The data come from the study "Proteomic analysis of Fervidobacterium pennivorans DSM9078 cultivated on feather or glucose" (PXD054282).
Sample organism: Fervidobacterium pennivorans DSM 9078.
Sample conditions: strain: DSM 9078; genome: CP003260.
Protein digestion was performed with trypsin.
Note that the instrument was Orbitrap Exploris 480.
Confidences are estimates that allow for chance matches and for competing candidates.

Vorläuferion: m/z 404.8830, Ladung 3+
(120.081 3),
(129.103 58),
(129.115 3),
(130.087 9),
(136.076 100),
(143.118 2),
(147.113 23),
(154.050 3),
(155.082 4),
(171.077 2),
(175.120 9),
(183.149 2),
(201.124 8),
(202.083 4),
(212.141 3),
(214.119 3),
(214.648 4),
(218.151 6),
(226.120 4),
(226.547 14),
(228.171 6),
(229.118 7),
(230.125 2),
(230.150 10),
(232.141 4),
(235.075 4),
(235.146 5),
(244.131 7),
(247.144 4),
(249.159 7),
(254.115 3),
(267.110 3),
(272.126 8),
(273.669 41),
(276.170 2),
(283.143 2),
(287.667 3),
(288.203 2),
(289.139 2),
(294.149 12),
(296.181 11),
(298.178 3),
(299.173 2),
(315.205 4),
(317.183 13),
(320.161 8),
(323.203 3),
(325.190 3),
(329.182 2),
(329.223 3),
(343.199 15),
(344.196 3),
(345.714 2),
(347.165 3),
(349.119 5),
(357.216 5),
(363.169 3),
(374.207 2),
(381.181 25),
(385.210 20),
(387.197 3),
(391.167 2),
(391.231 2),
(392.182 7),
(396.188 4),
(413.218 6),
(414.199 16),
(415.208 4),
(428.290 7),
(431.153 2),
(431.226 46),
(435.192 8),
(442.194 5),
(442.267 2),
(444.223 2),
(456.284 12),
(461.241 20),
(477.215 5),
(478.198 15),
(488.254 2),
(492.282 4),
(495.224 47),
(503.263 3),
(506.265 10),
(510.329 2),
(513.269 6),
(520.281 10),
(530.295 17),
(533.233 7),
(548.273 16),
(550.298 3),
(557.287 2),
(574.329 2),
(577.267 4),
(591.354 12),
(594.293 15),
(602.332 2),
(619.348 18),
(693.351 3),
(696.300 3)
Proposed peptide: VKDIYVNSM[Oxidation]K
Match probability: 0.99
Modifications: oxidation on M9; Chemical formula: C53H89N13O17S; Calculated mass: 1211.6220 Da; Bond coverage: 9 of 9; Protein: 3-oxoacyl-[acyl-carrier-protein] synthase 2 (Ferpe_0891, H9UBW0); Species: Fervidobacterium pennivorans
Labelled peaks: {"136.08": "Imm-Y", "129.10": "y1-H2O+", "495.22": "y4+", "431.23": "y4-CH4SO+", "381.18": "y3+", "147.11": "y1+", "619.35": "b5+", "530.30": "y5-CH4SO+", "343.20": "b3+", "594.29": "y5+", "478.20": "y4-NH3+", "317.18": "y3-CH4SO+", "456.28": "b4+", "591.35": "a5+", "294.15": "y2+", "520.28": "int(KDIY)", "230.15": "y2-CH4SO+", "130.09": "y1-NH3+", "392.18": "int(DIY)", "428.29": "a4+", "228.17": "b2+", "349.12": "int(NSM[Oxidation])", "477.22": "y4-H2O+", "357.22": "int(KDI)", "577.27": "y5-NH3+", "315.21": "a3+", "363.17": "y3-H2O+", "325.19": "b3-H2O+", "289.14": "y5-NH3++", "557.29": "y9++"}